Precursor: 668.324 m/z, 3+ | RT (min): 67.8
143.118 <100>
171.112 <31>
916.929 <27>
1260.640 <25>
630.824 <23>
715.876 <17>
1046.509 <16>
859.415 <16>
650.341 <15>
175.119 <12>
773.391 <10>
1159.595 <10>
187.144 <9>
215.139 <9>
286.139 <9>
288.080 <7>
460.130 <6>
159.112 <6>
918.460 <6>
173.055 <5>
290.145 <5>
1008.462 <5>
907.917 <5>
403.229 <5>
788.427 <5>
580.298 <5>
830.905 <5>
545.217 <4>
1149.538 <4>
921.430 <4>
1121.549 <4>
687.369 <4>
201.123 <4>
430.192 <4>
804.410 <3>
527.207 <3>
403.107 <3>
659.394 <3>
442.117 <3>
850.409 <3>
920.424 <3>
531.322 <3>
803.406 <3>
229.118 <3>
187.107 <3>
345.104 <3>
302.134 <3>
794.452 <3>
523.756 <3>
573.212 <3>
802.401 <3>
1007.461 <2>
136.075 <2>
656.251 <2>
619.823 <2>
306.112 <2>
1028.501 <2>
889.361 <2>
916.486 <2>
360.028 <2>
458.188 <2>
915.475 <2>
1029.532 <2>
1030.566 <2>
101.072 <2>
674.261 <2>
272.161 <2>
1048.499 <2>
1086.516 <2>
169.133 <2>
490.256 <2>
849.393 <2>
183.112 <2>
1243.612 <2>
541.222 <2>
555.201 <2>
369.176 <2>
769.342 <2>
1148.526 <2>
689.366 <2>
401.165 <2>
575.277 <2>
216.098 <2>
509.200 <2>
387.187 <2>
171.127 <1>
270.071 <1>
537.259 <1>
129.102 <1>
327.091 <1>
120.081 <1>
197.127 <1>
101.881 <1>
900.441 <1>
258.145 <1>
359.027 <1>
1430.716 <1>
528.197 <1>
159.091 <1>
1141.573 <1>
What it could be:
  GLDGDDGITLEEEQKLDR | very high, 99%
Modifications: none; Matched intensity: 74%; Backbone bonds with an ion: 14 of 17; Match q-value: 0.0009; Source protein: methionine--tRNA ligase (AXG93_4022s1150, A0A176W0G5); Precursor neutral mass: 2001.950 Da; Cleavage: one end was not made by the enzyme
Peak identities: 101.072 (imm. Q), 143.118 (a2), 171.112 (b2), 173.055 (int DG), 175.119 (y1), 187.144 (int IT-CO), 197.127 (int IT-H2O), 201.123 (int LD-CO), 215.139 (int IT), 229.118 (int LD), 258.145 (a3), 272.161 (int GIT), 286.139 (b3), 288.080 (int DGD), 290.145 (y2), 345.104 (int GDDG), 387.187 (int DGIT), 401.165 (int LDGD), 403.107 (int DGDD), 403.229 (y3), 430.192 (a5), 458.188 (b5), 523.756 (y8^2), 531.322 (y4), 545.217 (a6), 555.201 (b6-H2O), 573.212 (b6), 580.298 (y9^2), 630.824 (y10^2), 687.369 (y11^2), 715.876 (y12^2), 773.391 (y13^2), 788.427 (y6), 830.905 (y14^2), 850.409 (y15-H2O^2), 859.415 (y15^2), 900.441 (y7-NH3), 907.917 (y16-H2O^2), 916.929 (y16^2), 1028.501 (y8-H2O), 1046.509 (y8), 1141.573 (y9-H2O), 1159.595 (y9), 1243.612 (y10-NH3), 1260.640 (y10)

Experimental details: Sample origin: Marchantia polymorpha. Enzyme: trypsin. Precursors were fragmented using HCD; instrument: Q Exactive Plus.